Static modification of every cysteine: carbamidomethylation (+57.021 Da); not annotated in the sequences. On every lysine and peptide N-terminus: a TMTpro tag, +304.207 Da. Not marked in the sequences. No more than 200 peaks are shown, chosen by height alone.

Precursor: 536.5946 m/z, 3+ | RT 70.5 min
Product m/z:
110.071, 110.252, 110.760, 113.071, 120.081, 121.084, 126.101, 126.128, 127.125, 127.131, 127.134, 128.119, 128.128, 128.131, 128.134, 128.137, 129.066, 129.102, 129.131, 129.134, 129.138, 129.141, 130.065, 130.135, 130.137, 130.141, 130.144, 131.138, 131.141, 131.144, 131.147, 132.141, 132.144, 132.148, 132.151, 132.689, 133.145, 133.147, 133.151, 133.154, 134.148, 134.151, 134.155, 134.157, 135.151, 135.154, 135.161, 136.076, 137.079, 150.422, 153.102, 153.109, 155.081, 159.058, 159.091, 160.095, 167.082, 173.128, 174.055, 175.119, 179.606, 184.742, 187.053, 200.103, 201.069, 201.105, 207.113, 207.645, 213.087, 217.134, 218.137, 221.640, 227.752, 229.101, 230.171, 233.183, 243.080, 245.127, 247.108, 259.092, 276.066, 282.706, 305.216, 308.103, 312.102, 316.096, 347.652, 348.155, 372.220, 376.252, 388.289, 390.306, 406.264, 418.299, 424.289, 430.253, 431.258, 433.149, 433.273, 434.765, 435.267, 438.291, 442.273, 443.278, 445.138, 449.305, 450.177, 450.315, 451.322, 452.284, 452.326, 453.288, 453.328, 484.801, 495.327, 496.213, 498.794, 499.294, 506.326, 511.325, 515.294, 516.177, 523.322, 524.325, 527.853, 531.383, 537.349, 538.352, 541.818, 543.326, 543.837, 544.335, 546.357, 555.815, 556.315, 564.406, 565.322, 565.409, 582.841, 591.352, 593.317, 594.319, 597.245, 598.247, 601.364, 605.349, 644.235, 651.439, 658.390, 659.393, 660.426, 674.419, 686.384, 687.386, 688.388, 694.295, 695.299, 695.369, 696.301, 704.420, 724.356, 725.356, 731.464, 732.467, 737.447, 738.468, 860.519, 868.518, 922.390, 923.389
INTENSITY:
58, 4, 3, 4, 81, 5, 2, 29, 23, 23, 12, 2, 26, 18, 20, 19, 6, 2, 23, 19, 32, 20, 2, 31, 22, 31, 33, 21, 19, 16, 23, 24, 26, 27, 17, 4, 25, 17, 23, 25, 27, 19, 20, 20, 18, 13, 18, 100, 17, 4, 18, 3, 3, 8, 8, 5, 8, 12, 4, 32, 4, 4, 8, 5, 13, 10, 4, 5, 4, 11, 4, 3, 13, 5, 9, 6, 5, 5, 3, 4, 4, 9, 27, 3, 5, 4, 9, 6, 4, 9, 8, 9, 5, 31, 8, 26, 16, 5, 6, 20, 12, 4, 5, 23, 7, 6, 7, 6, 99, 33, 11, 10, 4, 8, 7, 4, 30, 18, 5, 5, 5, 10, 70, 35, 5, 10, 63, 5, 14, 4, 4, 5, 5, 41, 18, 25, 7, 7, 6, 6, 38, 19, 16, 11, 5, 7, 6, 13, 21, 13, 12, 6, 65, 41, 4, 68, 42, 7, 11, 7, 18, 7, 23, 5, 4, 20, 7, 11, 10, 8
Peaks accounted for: imm F 120.081 | imm F isotope 121.084 | reporter 126.128 | reporter 127.125 | reporter 127.131 | reporter 127.134 | reporter 128.128 | reporter 128.131 | reporter 128.134 | reporter 128.137 | reporter 129.131 | reporter 129.134 | reporter 129.138 | reporter 129.141 | reporter 130.135 | reporter 130.137 | reporter 130.141 | reporter 130.144 | reporter 131.138 | reporter 131.141 | reporter 131.144 | reporter 131.147 | reporter 132.141 | reporter 132.144 | reporter 132.148 | reporter 132.151 | reporter 133.145 | reporter 133.147 | reporter 133.151 | reporter 133.154 | reporter 134.148 | reporter 134.151 | reporter 134.155 | reporter 134.157 | reporter 135.151 | reporter 135.154 | reporter 135.161 | imm Y 136.076 | imm Y isotope 137.079 | y1 175.119 | cleaved tag 305.216 | y5++ 347.652 | y5++ isotope 348.155 | a1 424.289 | y3-NH3 433.149 | y3 450.177 | b1 452.284 | b1 isotope 453.288 | a2 495.327 | b2 523.322 | b2 isotope 524.325 | y4 597.245 | y4 isotope 598.247 | a3 658.390 | a3 isotope 659.393 | b3 686.384 | b3 isotope 687.386 | b3 2nd isotope 688.388 | y5 694.295 | y5 isotope 695.299 | y5 2nd isotope 696.301 | y7 922.390 | y7 isotope 923.389
Top hit: FAYPMPFCDR
Posterior probability: 0.99
Formula: C68[13C]7H107N15[15N]2O18S2
Theoretical neutral mass: 1606.7597 Da
Protein: Calpain-7 (CAPN7, Q9Y6W3)
Protein positions: 235-244
Precursor neutral mass: 1606.762 Da

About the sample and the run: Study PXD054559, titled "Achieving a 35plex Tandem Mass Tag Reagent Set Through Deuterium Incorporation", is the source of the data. The sample derives from Homo sapiens. Sample conditions: material: cells. The digest was prepared with trypsin. MS/MS fragmentation: HCD.